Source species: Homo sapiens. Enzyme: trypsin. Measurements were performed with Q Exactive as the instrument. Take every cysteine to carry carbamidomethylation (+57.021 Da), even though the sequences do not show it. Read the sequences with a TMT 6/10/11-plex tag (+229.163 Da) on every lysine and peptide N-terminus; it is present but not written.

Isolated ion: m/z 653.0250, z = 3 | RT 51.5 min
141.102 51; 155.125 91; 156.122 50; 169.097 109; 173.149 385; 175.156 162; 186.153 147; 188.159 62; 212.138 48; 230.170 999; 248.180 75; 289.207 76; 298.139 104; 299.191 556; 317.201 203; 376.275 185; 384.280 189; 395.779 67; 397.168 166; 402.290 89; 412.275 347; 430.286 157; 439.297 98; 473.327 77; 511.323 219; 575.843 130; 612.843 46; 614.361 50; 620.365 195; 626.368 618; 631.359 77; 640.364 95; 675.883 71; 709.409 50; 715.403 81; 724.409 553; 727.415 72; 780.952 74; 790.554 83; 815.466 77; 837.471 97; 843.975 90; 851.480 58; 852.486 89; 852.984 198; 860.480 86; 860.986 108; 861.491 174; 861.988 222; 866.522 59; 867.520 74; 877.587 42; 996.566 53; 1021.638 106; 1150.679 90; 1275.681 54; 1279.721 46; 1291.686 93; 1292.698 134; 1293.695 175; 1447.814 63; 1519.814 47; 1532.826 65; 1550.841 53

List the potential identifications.
* S[+79.9663]LPAEEGSSGKK 99%

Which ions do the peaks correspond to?
376.275 (y1), 790.554 (y3), 395.779 (y3²⁺), 877.587 (y4), 439.297 (y4²⁺), 1021.638 (y6), 511.323 (y6²⁺), 1150.679 (y7), 575.843 (y7²⁺), 1279.721 (y8), 640.364 (y8²⁺), 675.883 (y9²⁺), 1447.814 (y10), 724.409 (y10²⁺), 780.952 (y11²⁺), 397.168 (b1), 631.359 (y8-H2O²⁺), 715.403 (y10-H2O²⁺), 412.275 (b2-H3PO4), 709.409 (b5-H3PO4), 620.365 (p-H3PO4³⁺), 298.139 (internal PAE), 230.170 (intact tag)